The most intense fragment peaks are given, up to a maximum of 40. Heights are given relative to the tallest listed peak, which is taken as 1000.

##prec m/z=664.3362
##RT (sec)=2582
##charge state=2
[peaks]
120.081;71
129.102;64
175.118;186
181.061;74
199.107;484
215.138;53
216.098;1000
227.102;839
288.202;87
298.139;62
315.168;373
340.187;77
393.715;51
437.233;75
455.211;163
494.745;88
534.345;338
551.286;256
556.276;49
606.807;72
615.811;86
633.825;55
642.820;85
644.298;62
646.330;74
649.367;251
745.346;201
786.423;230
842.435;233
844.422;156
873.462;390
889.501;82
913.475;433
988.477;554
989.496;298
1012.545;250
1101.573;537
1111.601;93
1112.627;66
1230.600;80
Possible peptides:
  PEIDSHDFVLR | secure
Modifications: none | Formula: C59H90N16O19 | Mass error: +0.8 ppm | Explained intensity: 57% | Bonds covered: 9 of 10 | Protein match: CMP-N-acetylneuraminate-beta-galactosamide-alpha-2,3-sialyltransferase 1 (ST3GAL1, Q11201) | Residues: 158-168 | Residues the ladder does not order: F8-V9
Peaks accounted for: 227.102: b2+; 988.477: y8+; 1101.573: y9+; 199.107: a2+; 873.462: y7+; 534.345: y4+; 551.286: y9++; 649.367: y5+; 786.423: y6+; 175.118: y1+; 455.211: b4+; 494.745: y8++; 288.202: y2+; 615.811: y10++; 1230.600: y10+; 340.187: b3+; 437.233: y7++; 606.807: y10-H2O++; 120.081: immonium F; 393.715: y6++

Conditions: The sample was obtained from Homo sapiens. MS/MS fragmentation: HCD.